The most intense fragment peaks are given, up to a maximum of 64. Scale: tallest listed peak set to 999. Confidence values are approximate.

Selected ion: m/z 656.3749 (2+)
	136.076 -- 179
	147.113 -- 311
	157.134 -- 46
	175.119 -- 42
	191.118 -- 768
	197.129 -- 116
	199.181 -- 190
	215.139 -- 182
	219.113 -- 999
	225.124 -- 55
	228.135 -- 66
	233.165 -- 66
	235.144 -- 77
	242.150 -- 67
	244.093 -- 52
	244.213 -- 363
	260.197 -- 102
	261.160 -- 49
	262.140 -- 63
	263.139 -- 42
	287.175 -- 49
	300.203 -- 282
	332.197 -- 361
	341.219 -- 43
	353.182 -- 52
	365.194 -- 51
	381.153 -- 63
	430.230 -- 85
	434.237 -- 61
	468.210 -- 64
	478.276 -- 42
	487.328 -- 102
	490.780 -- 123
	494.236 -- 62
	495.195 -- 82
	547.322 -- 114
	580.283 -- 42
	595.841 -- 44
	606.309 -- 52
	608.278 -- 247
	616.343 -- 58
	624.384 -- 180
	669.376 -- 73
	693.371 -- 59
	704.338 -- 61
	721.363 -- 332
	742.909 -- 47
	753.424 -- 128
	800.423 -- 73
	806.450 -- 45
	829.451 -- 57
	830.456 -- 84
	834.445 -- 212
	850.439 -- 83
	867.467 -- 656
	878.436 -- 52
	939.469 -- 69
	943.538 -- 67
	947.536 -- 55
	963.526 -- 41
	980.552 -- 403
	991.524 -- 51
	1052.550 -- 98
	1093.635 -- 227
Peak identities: y1 at 147.113, y2 at 260.197, y4 at 487.328, y5 at 624.384, y6 at 753.424, y7 at 867.467, y7++ at 434.237, y8 at 980.552, y8++ at 490.780, y9 at 1093.635, y9++ at 547.322, b2 at 219.113, b3 at 332.197, b8 at 939.469, b9 at 1052.550, y7-NH3 at 850.439, y8-NH3 at 963.526, a2 at 191.118, internal IN at 228.135, internal FL-CO at 233.165, internal NE at 244.093, internal FL at 261.160, internal LIN at 341.219, internal HNL at 365.194, internal NEH at 381.153, internal HNLI at 478.276, internal INEH at 494.236, internal NEHN at 495.195
Assignment: AFLINEHNLIK (secure, 99%)
Formula: C61H98N16O16 | Cleavages seen: 9 of 10 | Precursor neutral mass: 1310.735 Da | Residues whose order the peaks leave open: A1-F2

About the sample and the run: Sample from Entamoeba histolytica HM-1:IMSS. Sample details: strain: HM-1:IMSS; material: trophozoites; genotype: empty vector (pEhEx-HA mock); treatment: DSP crosslinking; medium: BIS medium; extract: anti-HA co-immunoprecipitation eluate. Digested with trypsin. Tandem mass spectra were obtained on Orbitrap Fusion Lumos.